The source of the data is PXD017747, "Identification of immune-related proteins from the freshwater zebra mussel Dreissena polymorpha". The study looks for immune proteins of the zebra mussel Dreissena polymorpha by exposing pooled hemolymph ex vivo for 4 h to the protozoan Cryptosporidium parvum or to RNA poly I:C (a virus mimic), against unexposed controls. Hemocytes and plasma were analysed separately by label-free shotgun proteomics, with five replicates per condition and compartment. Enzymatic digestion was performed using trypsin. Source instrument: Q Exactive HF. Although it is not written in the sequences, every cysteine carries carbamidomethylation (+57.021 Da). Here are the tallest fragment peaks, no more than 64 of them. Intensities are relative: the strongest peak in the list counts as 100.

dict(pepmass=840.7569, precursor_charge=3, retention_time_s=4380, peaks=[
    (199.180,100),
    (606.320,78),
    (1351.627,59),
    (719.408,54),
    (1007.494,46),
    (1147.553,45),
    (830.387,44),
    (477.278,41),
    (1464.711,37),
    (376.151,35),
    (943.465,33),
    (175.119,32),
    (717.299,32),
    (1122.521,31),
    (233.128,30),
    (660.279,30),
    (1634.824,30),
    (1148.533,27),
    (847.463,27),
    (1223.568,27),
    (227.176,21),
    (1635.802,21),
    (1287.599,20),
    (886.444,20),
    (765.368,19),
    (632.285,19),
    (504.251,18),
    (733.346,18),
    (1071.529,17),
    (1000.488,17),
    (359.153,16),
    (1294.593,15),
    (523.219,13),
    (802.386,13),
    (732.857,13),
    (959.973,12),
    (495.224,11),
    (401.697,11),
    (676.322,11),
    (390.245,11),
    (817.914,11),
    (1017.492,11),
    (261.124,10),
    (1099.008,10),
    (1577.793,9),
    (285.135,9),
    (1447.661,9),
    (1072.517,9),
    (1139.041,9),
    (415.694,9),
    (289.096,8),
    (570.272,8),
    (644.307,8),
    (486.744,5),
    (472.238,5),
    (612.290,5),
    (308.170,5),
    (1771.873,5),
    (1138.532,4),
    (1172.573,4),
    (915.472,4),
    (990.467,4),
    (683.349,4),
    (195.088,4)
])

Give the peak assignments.
175.119 (y(1)) | 195.088 (int. HG) | 199.180 (a(2)) | 227.176 (b(2)) | 233.128 (int. PY-CO) | 261.124 (int. PY) | 285.135 (int. FH) | 289.096 (int. CQ) | 308.170 (int. HGI) | 376.151 (int. PYD) | 390.245 (y(3)) | 472.238 (b(8)++) | 477.278 (y(4)) | 504.251 (y(8)++) | 523.219 (int. PYDF) | 606.320 (y(5)) | 612.290 (y(10)++) | 660.279 (int. PYDFH) | 676.322 (y(12)++) | 717.299 (int. PYDFHG) | 719.408 (y(6)) | 732.857 (y(13)++) | 765.368 (y(20)+++) | 817.914 (y(15)++) | 847.463 (y(7)) | 886.444 (b(7)) | 915.472 (a(8)) | 943.465 (b(8)) | 959.973 (y(17)++) | 990.467 (y(8)-NH3) | 1007.494 (y(8)) | 1017.492 (y(18)++) | 1099.008 (y(19)++) | 1122.521 (y(9)) | 1138.532 (y(20)-H2O++) | 1139.041 (y(20)-NH3++) | 1147.553 (y(20)++) | 1223.568 (y(10)) | 1294.593 (y(11)) | 1351.627 (y(12)) | 1464.711 (y(13)) | 1577.793 (y(14)) | 1634.824 (y(15)) | 1771.873 (y(16))

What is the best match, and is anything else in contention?
LLPYDFHGILGATDCQIESSKR, 0.99